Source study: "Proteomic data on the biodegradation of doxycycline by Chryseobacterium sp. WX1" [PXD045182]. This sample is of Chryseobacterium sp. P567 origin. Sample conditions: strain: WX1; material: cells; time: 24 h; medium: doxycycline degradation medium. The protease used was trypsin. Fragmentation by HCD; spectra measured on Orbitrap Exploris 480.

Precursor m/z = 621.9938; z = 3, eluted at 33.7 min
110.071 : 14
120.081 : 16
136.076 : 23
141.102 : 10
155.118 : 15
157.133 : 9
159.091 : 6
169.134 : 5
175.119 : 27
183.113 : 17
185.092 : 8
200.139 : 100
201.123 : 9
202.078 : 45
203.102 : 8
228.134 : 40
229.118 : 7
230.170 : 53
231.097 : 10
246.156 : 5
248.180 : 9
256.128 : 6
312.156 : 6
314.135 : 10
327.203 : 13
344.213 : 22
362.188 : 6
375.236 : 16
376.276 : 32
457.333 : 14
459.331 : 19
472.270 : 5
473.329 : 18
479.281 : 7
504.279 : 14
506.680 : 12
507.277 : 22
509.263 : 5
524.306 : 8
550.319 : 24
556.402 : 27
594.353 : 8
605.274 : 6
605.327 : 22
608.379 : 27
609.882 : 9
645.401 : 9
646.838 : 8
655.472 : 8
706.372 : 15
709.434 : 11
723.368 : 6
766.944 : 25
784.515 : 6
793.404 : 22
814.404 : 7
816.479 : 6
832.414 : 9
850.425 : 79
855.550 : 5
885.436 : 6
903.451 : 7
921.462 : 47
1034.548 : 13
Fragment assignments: 175.12 y1; 200.14 a2; 228.13 b2; 327.20 b3; 375.24 y3; 504.28 y4; 509.26 y10-NH3++; 605.33 y5; 706.37 y6; 793.40 y7; 832.41 y8-H2O; 850.43 y8; 903.45 y9-H2O; 921.46 y9; 1034.55 y10
Proposed sequence: NIVTETTALAGSTTESLR
Assignment confidence: confident
Mods: none
Precursor error: +0.6 ppm
Matched intensity: 40%
Backbone bonds with an ion: 11 of 17
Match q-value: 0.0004
Residues the ladder does not order: N1-I2, T4-A8, S16-L17